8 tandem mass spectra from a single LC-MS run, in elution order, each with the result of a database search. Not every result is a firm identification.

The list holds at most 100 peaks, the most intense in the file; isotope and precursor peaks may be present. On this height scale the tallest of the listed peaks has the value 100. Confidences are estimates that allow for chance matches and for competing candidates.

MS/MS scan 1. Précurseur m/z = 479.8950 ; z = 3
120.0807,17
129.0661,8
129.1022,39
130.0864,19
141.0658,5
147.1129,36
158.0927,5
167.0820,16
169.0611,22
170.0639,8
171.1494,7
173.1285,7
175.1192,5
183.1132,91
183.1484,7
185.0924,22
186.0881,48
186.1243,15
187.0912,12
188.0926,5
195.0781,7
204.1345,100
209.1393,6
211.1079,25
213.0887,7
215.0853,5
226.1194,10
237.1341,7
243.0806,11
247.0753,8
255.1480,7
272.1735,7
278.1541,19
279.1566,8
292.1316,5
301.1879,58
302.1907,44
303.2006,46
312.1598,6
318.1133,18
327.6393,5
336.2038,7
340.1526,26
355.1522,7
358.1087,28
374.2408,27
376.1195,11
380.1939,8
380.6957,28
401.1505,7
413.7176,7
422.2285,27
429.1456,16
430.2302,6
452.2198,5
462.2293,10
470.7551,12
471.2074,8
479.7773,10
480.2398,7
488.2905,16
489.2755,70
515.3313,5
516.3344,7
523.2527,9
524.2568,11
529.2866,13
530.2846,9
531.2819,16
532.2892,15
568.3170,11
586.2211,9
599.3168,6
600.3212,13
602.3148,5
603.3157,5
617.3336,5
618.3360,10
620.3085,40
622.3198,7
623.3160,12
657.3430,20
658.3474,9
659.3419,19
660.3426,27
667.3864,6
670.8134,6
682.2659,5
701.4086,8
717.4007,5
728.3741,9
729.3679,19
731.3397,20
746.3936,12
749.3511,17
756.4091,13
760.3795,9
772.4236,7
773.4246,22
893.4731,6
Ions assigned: [(158.0927, "y1-NH3"), (175.1192, "y1"), (255.1480, "y2-NH3"), (272.1735, "y2"), (529.2866, "y4"), (657.3430, "y5"), (658.3474, "y5 isotope"), (670.8134, "y11++"), (682.2659, "b6"), (756.4091, "y6"), (893.4731, "y7")]
Best match: PGTC[+57.0215]EHVQAWPR
Estimated probability: 0.90

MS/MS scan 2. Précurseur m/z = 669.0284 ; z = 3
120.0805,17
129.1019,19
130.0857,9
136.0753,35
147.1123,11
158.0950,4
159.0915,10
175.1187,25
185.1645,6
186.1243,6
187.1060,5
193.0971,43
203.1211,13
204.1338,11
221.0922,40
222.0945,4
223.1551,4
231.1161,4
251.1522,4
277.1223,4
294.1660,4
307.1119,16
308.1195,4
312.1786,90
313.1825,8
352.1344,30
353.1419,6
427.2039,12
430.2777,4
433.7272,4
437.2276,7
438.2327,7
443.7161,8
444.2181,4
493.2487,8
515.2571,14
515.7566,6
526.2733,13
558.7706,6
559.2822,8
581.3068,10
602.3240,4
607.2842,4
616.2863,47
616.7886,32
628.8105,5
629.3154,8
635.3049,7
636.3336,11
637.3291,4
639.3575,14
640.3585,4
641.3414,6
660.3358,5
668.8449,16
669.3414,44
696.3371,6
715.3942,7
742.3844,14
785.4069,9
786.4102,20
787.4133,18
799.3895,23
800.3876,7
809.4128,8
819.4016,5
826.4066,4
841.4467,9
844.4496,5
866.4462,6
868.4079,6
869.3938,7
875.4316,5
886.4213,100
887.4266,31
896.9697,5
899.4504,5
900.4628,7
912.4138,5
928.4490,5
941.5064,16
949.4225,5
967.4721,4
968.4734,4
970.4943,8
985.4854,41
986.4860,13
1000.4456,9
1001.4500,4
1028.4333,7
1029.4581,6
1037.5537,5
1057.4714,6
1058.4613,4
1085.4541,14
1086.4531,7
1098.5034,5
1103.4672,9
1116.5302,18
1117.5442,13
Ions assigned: none
Best match: no peptide assigned

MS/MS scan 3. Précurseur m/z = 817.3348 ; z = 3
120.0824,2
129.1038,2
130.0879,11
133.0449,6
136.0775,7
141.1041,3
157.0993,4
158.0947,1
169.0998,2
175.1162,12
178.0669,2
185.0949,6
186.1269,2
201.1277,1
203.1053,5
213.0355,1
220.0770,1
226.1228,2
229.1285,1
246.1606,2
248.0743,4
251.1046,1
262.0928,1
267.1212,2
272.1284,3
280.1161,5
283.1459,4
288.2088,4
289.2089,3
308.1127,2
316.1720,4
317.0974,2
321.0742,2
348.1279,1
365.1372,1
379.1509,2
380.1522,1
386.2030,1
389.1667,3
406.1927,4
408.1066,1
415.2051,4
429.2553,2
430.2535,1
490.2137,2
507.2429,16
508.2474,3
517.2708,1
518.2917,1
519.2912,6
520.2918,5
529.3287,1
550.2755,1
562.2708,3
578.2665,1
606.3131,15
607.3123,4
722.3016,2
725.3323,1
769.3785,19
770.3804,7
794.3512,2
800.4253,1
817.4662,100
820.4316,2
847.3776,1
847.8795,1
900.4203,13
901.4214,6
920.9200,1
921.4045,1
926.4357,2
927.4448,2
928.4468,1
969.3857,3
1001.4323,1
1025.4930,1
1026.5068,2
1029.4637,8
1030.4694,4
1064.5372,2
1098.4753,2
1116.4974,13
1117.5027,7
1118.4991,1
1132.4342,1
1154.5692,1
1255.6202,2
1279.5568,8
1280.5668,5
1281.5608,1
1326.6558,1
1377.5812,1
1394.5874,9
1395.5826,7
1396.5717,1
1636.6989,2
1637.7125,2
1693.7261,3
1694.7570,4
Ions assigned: [(120.0824, "imm F"), (133.0449, "imm C(cam)"), (136.0775, "imm Y"), (158.0947, "y1-NH3"), (185.0949, "b2-H2O"), (201.1277, "internal VT"), (203.1053, "b2"), (220.0770, "internal SC[+57.0215]-CO"), (229.1285, "y2-NH3"), (246.1606, "y2"), (248.0743, "internal SC[+57.0215]"), (251.1046, "internal YS"), (272.1284, "b3-H2O"), (280.1161, "internal C[+57.0215]F-CO"), (308.1127, "internal C[+57.0215]F"), (321.0742, "internal C[+57.0215]C[+57.0215]"), (348.1279, "internal SEM"), (380.1522, "internal YSE"), (389.1667, "y3-NH3"), (406.1927, "y3"), (408.1066, "internal SC[+57.0215]C[+57.0215]"), (490.2137, "y4-NH3"), (507.2429, "y4"), (508.2474, "y4 isotope"), (606.3131, "y5"), (607.3123, "y5 isotope"), (769.3785, "y6"), (770.3804, "y6 isotope"), (847.3776, "y14++"), (847.8795, "y14++ isotope"), (900.4203, "y7"), (901.4214, "y7 isotope"), (920.9200, "y15++"), (1029.4637, "y8"), (1030.4694, "y8 isotope"), (1098.4753, "y9-H2O"), (1116.4974, "y9"), (1117.5027, "y9 isotope"), (1118.4991, "y9 2nd isotope"), (1279.5568, "y10"), (1280.5668, "y10 isotope"), (1281.5608, "y10 2nd isotope"), (1377.5812, "y11-NH3"), (1394.5874, "y11"), (1395.5826, "y11 isotope"), (1636.6989, "y13"), (1637.7125, "y13 isotope"), (1693.7261, "y14")]
Best match: TTSC[+57.0215]C[+57.0215]FGGK[+57.0215]DYSEMYVTC[+57.0215]AR
Estimated probability: 0.85

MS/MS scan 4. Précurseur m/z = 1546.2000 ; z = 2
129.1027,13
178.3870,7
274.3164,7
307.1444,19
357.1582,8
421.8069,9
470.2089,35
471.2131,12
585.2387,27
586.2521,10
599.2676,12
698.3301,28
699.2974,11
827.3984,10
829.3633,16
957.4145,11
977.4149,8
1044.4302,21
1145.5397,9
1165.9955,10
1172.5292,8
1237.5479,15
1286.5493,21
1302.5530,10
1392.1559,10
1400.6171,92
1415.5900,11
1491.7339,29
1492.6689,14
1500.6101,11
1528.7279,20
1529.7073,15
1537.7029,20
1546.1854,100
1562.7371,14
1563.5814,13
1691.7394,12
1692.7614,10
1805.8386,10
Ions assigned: [(129.1027, "y1-H2O"), (307.1444, "y2"), (357.1582, "internal PVC[+57.0215]"), (470.2089, "y3"), (471.2131, "y3 isotope"), (585.2387, "y4"), (698.3301, "y5"), (829.3633, "y6"), (957.4145, "y7"), (1044.4302, "y8"), (1172.5292, "y9"), (1286.5493, "y10"), (1302.5530, "y20++"), (1400.6171, "y22++"), (1529.7073, "b12"), (1537.7029, "prec-NH3++"), (1805.8386, "b14")]
Best match: YKPVC[+57.0215]N[+0.9840]QVEC[+57.0215]HLYLNQSQMLDYC[+57.0215]K
Estimated probability: 0.65
Not ruled out: YKPVC[+57.0215]NQ[+0.9840]VEC[+57.0215]HLYLNQSQMLDYC[+57.0215]K (0.20)

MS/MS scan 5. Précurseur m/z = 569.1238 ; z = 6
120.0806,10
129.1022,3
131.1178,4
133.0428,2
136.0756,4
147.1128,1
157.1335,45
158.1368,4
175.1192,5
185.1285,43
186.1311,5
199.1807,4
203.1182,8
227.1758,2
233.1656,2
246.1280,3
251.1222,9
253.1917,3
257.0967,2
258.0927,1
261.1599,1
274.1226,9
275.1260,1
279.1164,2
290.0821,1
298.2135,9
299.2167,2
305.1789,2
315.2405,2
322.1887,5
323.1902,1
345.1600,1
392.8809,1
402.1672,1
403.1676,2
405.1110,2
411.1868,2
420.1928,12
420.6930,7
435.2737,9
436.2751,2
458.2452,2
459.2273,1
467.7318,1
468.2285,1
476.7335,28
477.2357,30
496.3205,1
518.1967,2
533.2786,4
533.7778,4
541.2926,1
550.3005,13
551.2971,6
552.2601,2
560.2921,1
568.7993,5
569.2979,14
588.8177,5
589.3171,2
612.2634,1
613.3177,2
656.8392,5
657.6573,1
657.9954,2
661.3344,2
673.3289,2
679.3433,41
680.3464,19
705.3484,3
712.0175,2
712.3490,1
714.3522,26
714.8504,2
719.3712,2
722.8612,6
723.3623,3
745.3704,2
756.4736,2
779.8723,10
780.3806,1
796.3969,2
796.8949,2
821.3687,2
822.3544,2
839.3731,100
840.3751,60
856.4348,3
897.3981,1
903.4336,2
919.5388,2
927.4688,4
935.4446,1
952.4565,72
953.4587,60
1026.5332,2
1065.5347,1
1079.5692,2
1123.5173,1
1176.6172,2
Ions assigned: [(120.0806, "imm F"), (129.1022, "y1-H2O"), (133.0428, "a1"), (136.0756, "imm Y"), (147.1128, "y1"), (257.0967, "b4++"), (392.8809, "y9+++"), (496.3205, "y4"), (588.8177, "y9++"), (589.3171, "y9++ isotope"), (612.2634, "b5"), (745.3704, "b19+++"), (756.4736, "y6"), (897.3981, "b8"), (919.5388, "y7"), (1079.5692, "y8"), (1176.6172, "y9")]
Best match: C[+57.0215]QHSVLGDFKPYK[+58.0055]PGQAYVPC[+57.0215]YFIHVLK
Estimated probability: 0.20
Not ruled out: C[+57.0215]QHSVLGDFK[+58.0055]PYKPGQAYVPC[+57.0215]YFIHVLK (0.15)
Too few site-determining ions to place the modification firmly.

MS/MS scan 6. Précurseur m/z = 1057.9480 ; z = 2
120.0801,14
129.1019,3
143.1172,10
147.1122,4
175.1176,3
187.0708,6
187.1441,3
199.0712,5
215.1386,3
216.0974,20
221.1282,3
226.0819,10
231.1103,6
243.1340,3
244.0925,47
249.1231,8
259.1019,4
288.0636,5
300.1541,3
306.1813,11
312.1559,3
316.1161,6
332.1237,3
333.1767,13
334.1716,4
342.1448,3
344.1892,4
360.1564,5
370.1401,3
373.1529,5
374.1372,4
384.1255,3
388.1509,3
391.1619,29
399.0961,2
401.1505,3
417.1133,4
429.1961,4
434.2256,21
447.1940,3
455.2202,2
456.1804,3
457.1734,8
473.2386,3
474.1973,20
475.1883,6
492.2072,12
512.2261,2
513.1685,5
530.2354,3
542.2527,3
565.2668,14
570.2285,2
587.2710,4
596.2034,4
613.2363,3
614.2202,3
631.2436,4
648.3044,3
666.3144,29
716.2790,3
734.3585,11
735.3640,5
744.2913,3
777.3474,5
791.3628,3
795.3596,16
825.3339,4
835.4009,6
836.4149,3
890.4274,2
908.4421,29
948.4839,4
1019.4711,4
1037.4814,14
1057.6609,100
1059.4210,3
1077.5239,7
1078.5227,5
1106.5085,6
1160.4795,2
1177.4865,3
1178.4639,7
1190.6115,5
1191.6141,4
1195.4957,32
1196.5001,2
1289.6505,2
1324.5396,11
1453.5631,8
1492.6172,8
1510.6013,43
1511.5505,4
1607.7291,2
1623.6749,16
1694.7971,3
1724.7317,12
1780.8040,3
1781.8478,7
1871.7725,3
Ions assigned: [(120.0801, "imm F"), (129.1019, "y1-H2O"), (147.1122, "y1"), (187.0708, "internal GE"), (187.1441, "internal TL-CO"), (215.1386, "internal TL"), (216.0974, "a2"), (221.1282, "internal FT-CO"), (226.0819, "b2-H2O"), (231.1103, "internal FT-H2O"), (243.1340, "internal EL"), (244.0925, "b2"), (249.1231, "internal FT"), (300.1541, "internal LGE"), (316.1161, "internal GEE"), (333.1767, "y3"), (373.1529, "b3-H2O"), (374.1372, "b3-NH3"), (391.1619, "b3"), (429.1961, "internal LGEE"), (434.2256, "y4"), (474.1973, "b4-H2O"), (475.1883, "b4-NH3"), (492.2072, "b4"), (791.3628, "b7"), (1177.4865, "y10-H2O"), (1178.4639, "y10-NH3"), (1195.4957, "y10"), (1196.5001, "y10 isotope"), (1324.5396, "y11"), (1453.5631, "y12"), (1510.6013, "y13"), (1623.6749, "y14"), (1724.7317, "y15"), (1871.7725, "y16")]
Best match: NEFTLGEEC[+57.0215]ELET[-18.0106]M[+15.9949]TGEK
Estimated probability: 0.40
Not ruled out: NEFTLGEEC[+57.0215]E[-18.0106]LETM[+15.9949]TGEK (0.25); NEFTLGEEC[+57.0215]ELE[-18.0106]TM[+15.9949]TGEK (0.20)
Too few site-determining ions to place the modification firmly.

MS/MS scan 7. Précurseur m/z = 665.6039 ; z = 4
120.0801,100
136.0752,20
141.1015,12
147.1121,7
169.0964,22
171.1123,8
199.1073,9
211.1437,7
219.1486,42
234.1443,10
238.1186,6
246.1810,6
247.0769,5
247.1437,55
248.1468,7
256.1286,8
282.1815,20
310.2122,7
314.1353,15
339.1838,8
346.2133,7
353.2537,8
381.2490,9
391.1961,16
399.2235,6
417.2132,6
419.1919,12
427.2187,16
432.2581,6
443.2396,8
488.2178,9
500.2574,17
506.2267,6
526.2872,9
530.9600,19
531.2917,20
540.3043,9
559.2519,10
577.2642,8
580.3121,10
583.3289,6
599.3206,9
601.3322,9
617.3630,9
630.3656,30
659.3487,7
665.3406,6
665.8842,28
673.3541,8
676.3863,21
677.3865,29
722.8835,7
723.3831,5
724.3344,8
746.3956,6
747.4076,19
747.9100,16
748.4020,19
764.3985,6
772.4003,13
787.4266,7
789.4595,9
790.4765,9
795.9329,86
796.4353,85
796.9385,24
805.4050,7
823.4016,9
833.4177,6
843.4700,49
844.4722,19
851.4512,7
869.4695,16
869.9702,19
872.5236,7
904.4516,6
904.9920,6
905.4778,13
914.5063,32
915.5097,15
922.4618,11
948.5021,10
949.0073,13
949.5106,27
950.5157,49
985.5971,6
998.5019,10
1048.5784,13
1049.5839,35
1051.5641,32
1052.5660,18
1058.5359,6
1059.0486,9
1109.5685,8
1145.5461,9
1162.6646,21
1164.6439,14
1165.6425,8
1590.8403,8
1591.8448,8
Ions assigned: [(120.0801, "imm F"), (136.0752, "imm Y"), (141.1015, "internal AP-CO"), (147.1121, "y1"), (169.0964, "internal AP"), (171.1123, "internal PT-CO"), (199.1073, "internal PT"), (219.1486, "a2"), (238.1186, "internal PTG-H2O"), (246.1810, "y2"), (247.1437, "b2"), (248.1468, "b2 isotope"), (256.1286, "internal PTG"), (314.1353, "internal PSE"), (346.2133, "b3"), (419.1919, "internal PTGY"), (427.2187, "internal PSEI"), (432.2581, "y3"), (506.2267, "internal PTGYS"), (526.2872, "y8++"), (530.9600, "y13+++"), (531.2917, "y13+++ isotope"), (540.3043, "internal PSEIL"), (577.2642, "internal PTGYSA"), (583.3289, "b6-H2O"), (601.3322, "b6"), (630.3656, "y10-H2O++"), (746.3956, "b7-H2O"), (747.4076, "y12++"), (747.9100, "y12++ isotope"), (764.3985, "b7"), (787.4266, "y13-NH3++"), (795.9329, "y13++"), (796.4353, "y13++ isotope"), (796.9385, "y13++ 2nd isotope"), (805.4050, "b21+++"), (833.4177, "b8-H2O"), (843.4700, "y6"), (844.4722, "y6 isotope"), (869.4695, "y14++"), (869.9702, "y14++ isotope"), (904.4516, "b9-H2O"), (904.9920, "y15++"), (914.5063, "y7"), (915.5097, "y7 isotope"), (922.4618, "b9"), (948.5021, "y16++"), (949.0073, "y16++ isotope"), (949.5106, "y16++ 2nd isotope"), (1051.5641, "y8"), (1052.5660, "y8 isotope"), (1058.5359, "y18++"), (1164.6439, "y9"), (1165.6425, "y9 isotope"), (1590.8403, "y13"), (1591.8448, "y13 isotope")]
Best match: VFVPTGYSAFPSEILHAPEK[+57.0215]WVK
Estimated probability: 0.75

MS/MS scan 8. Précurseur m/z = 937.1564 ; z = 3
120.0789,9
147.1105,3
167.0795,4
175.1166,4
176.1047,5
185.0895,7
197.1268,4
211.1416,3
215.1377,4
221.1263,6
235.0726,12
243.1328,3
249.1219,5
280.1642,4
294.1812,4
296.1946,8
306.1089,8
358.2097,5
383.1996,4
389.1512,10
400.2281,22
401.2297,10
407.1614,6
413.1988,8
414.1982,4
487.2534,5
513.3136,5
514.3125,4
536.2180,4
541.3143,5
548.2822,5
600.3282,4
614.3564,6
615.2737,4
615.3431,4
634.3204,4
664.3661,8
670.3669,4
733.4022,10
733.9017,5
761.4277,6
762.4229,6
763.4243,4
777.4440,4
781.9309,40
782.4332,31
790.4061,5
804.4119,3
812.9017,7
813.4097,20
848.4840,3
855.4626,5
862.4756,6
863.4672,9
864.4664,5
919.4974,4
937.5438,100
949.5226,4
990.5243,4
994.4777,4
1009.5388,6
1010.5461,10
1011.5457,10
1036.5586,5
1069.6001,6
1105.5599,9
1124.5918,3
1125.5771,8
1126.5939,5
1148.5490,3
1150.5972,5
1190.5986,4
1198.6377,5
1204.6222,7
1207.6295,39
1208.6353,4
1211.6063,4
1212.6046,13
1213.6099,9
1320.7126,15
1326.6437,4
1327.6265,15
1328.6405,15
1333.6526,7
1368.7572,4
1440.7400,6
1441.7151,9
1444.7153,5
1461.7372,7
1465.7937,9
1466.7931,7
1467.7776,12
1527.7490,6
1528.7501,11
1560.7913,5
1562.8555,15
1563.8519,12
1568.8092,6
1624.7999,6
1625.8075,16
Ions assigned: [(120.0789, "imm F"), (175.1166, "y1"), (211.1416, "b2"), (294.1812, "internal VPP"), (358.2097, "b3"), (487.2534, "internal PFLE"), (541.3143, "y5"), (600.3282, "b5"), (634.3204, "internal PFLEF"), (733.4022, "y13++"), (733.9017, "y13++ isotope"), (781.9309, "y14++"), (782.4332, "y14++ isotope"), (855.4626, "y7"), (994.4777, "b8"), (1069.6001, "y9"), (1105.5599, "y20++"), (1148.5490, "b10"), (1198.6377, "y10"), (1326.6437, "b12-H2O"), (1368.7572, "y12"), (1441.7151, "b13"), (1465.7937, "y13"), (1466.7931, "y13 isotope"), (1562.8555, "y14"), (1563.8519, "y14 isotope")]
Best match: IPFLEFSC[+57.0215]PGVPPGLETLK[+57.0215]ETPAPR
Estimated probability: 0.70

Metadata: Sampled organism(s): Mus musculus. The digesting enzyme was trypsin. How were the spectra acquired? On Orbitrap Fusion Lumos, using HCD.